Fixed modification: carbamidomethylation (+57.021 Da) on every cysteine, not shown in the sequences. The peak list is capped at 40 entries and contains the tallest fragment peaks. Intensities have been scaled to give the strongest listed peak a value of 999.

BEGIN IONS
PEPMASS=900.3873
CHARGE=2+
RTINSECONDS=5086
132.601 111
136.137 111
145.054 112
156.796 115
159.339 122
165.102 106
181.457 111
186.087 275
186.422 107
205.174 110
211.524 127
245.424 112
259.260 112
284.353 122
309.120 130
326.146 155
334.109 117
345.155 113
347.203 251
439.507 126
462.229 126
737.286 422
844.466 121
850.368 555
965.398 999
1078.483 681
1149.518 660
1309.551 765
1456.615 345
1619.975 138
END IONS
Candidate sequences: {"GQGTFCAIDICDDATR": "near certain"}
Molecular formula: C72H114N22O28S2; Calculated mass: 1798.7614 Da; Share of listed intensity explained: 72%; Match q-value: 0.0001; Source protein: 4-aminobutyrate aminotransferase, mitochondrial (ABAT, A0A671UYV3); Residues: 435-450
Identified fragments:
mz,ion
186.09,b2
326.15,b4-H2O
345.16,internal CAI
347.20,y3
462.23,y4
737.29,y6
850.37,y7
965.40,y8
1078.48,y9
1149.52,y10
1309.55,y11
1456.62,y12

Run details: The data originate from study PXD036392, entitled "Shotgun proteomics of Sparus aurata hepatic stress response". Sample organism: Sparus aurata. The sample: material: liver; trial: net handling; time: 45 days. The sample was digested using trypsin. Acquisition instrument: Q Exactive.